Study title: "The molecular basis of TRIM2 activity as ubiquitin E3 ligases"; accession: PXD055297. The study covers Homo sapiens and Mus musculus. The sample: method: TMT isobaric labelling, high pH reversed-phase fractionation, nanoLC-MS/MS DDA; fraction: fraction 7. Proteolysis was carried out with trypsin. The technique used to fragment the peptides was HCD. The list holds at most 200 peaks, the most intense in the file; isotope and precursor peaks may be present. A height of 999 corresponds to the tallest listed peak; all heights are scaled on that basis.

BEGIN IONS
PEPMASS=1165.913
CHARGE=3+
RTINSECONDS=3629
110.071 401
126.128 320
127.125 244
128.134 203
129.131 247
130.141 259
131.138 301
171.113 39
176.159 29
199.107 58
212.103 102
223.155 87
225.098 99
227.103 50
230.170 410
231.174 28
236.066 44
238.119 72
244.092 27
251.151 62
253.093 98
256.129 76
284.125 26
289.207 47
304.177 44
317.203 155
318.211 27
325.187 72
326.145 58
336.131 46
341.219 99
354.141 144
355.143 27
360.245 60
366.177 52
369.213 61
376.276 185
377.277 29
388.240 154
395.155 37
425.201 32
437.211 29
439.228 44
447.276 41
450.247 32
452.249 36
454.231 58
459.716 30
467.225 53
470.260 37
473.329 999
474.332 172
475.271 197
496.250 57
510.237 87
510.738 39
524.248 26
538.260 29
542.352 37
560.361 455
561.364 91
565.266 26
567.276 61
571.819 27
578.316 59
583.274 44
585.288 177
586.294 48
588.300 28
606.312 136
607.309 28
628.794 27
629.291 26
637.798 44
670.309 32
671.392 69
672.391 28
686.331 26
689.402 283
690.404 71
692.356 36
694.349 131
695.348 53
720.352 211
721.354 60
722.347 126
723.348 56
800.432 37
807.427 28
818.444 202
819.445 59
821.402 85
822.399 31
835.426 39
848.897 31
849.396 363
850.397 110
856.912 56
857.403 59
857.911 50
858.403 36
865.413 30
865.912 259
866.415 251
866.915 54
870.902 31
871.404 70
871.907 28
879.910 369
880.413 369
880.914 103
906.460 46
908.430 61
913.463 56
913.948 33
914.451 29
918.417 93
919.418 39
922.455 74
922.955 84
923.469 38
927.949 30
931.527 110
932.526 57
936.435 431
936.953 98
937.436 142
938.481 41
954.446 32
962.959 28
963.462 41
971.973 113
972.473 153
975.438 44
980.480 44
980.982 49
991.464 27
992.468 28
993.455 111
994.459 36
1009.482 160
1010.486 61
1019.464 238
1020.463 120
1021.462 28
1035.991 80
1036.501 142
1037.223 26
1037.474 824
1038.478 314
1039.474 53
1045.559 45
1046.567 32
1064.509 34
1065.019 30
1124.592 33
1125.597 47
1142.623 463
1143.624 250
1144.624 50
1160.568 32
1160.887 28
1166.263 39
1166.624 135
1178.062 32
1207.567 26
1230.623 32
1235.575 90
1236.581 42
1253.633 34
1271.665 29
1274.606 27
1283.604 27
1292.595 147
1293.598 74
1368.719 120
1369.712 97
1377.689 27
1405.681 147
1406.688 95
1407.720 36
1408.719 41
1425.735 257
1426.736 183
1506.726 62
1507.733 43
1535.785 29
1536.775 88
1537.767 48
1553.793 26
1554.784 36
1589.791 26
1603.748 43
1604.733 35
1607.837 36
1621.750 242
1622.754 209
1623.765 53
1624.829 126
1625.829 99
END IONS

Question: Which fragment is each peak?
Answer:
imm H: 110.071
reporter ion: 126.128
reporter ion: 127.125
reporter ion: 128.134
reporter ion: 129.131
reporter ion: 130.141
reporter ion: 131.138
internal GI: 171.113
internal TP: 199.107
internal PN: 212.103
internal HI-CO: 223.155
internal DH-CO: 225.098
internal PE: 227.103
intact tag: 230.170
intact tag iso1: 231.174
internal PTG-H2O: 238.119
internal NE: 244.092
internal HI: 251.151
internal DH: 253.093
internal PTG: 256.129
internal GPE: 284.125
a1: 289.207
b1: 317.203
internal PNL: 325.187
internal TDH-H2O: 336.131
internal TDH: 354.141
internal TDH iso1: 355.143
a2: 360.245
internal DHI: 366.177
internal PTGI: 369.213
y1: 376.276
y1 iso1: 377.277
b2: 388.240
internal DHIA: 437.211
a3: 447.276
internal HIAQ: 450.247
internal EPNL: 454.231
internal ITDH: 467.225
internal PTGIT: 470.260
y2: 473.329
y2 iso1: 474.332
b3: 475.271
y3-H2O: 542.352
y3: 560.361
y3 iso1: 561.364
y8²⁺: 571.819
a4: 578.316
internal PNLEE: 583.274
internal PTGITD: 585.288
internal PTGITD iso1: 586.294
b4-H2O: 588.300
b4: 606.312
y4-H2O: 671.392
y4-H2O iso1: 672.391
y4: 689.402
y4 iso1: 690.404
a5: 692.356
b5: 720.352
b5 iso1: 721.354
y5-H2O: 800.432
y5: 818.444
y5 iso1: 819.445
a6: 821.402
a6 iso1: 822.399
b6: 849.396
b6 iso1: 850.397
b15-H2O²⁺: 870.902
b15-NH3²⁺: 871.404
b15-NH3²⁺ iso1: 871.907
b15²⁺: 879.910
b15²⁺ iso1: 880.413
b15²⁺ iso2: 880.914
a7: 908.430
b7-H2O: 918.417
b7-H2O iso1: 919.418
b16-NH3²⁺: 927.949
y6: 931.527
y6 iso1: 932.526
b7: 936.435
b7 iso1: 937.436
b17-H2O²⁺: 962.959
b17-NH3²⁺: 963.462
b17²⁺: 971.973
b17²⁺ iso1: 972.473
a8: 1009.482
a8 iso1: 1010.486
b8-H2O: 1019.464
b8-H2O iso1: 1020.463
b8-H2O iso2: 1021.462
b18²⁺: 1035.991
b18²⁺ iso1: 1036.501
b8: 1037.474
b8 iso1: 1038.478
b8 iso2: 1039.474
y7: 1045.559
y7 iso1: 1046.567
b19²⁺: 1064.509
b19²⁺ iso1: 1065.019
y8-NH3: 1125.597
y8: 1142.623
y8 iso1: 1143.624
y8 iso2: 1144.624
b10: 1235.575
b10 iso1: 1236.581
y9: 1271.665
b11: 1292.595
b11 iso1: 1293.598
y10: 1368.719
y10 iso1: 1369.712
a12: 1377.689
b12: 1405.681
b12 iso1: 1406.688
y11-H2O: 1407.720
y11-NH3: 1408.719
y11: 1425.735
y11 iso1: 1426.736
b13: 1506.726
b13 iso1: 1507.733
y12-H2O: 1535.785
y12-NH3: 1536.775
y12-NH3 iso1: 1537.767
y12: 1553.793
y12 iso1: 1554.784
b14-H2O: 1603.748
b14: 1621.750
b14 iso1: 1622.754
b14 iso2: 1623.765
y13: 1624.829
y13 iso1: 1625.829

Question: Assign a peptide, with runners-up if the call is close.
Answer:
1. [TMT6plex]-SASMNESTPTGITDHIAQGPEPNLEESPK[TMT6plex] (confident)

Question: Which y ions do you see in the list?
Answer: y1, y2, y3, y4, y5, y6, y7, y8, y9, y10, y11, y12 and y13.

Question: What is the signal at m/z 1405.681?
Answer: Identity of m/z 1405.681: b12 - the first 12 residues (SASMNESTPTGI), charge 1+.